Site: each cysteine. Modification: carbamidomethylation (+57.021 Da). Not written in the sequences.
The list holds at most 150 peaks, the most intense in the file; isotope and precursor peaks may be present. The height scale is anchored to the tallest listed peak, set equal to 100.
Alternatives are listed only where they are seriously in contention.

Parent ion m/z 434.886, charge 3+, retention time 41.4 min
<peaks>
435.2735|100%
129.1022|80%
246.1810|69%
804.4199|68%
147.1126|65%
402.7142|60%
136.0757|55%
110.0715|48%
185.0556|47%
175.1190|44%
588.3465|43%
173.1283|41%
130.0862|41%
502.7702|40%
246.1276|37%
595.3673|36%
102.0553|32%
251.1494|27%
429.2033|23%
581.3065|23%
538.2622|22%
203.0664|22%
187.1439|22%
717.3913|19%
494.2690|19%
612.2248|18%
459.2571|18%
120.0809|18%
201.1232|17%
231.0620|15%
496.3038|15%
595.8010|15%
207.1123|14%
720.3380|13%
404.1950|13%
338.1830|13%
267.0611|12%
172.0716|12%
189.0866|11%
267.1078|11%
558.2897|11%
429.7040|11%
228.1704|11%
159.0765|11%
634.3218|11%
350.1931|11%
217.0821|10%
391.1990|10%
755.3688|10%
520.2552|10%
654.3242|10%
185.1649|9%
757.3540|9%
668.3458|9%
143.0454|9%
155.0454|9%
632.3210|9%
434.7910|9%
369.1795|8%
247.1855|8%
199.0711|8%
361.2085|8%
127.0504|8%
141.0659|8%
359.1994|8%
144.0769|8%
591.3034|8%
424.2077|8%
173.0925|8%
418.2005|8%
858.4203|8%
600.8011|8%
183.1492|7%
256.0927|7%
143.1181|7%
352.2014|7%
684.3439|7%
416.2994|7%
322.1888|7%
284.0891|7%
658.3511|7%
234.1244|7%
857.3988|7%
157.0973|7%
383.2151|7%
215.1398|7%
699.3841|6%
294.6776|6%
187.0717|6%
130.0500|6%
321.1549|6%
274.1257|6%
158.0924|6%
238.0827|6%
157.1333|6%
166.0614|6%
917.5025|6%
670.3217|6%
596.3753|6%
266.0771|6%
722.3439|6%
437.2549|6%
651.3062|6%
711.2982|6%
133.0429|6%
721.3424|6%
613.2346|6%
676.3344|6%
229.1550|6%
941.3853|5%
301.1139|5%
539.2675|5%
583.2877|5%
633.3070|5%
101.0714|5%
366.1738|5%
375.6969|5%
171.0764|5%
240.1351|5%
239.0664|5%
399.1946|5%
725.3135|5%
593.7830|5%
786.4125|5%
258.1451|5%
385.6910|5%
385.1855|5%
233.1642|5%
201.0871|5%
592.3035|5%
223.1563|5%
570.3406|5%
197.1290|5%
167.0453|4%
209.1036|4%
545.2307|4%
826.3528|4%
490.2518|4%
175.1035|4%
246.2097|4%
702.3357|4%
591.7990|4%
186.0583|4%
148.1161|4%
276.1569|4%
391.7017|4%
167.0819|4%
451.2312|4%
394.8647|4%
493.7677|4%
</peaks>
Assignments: 175.1190 is y1, 338.1830 is y2, 437.2549 is y3, 494.2690 is y4, 581.3065 is y5, 668.3458 is y6, 251.1494 is b2, 322.1888 is b3, 451.2312 is b4, 538.2622 is b5, 722.3439 is b7, 158.0924 is y1-17, 321.1549 is y2-17, 651.3062 is y6-17, 418.2005 is y8-17(2+), 520.2552 is b5-18, 223.1563 is a2, 429.2033 is parent-17(3+), 102.0553 is Imm-E, 110.0715 is Imm-H, 136.0757 is Imm-Y, 539.2675 is b5 iso1
Possible sequences:
  LHAESPSSGVYR, probability 0.99
Modified residues: none
Molecular formula: C56H87N17O19
Monoisotopic mass: 1301.6364 Da
Share of listed intensity explained: 19%
Bond coverage: 10 of 11
From protein: Immunoglobulin superfamily member 3 (Igsf3, Q6ZQA6)
Position in protein: 891-902
Protein's organism: Mus musculus
Order taken from the database: L1-H2
Looks chimeric with: NGESLSEGDRLK (3+), giving 147.1126 is y1, 172.0716 is b2, 301.1139 is b3, 416.2994 is y3, 588.3465 is y5, 717.3913 is y6, 804.4199 is y7, 917.5025 is y8

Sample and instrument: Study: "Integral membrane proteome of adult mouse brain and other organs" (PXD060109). The sample derives from Mus musculus. The sample: genotype: wild type; material: intestine; extract: integral membrane fraction (carbonate-extracted); time: adult. The protease here was trypsin.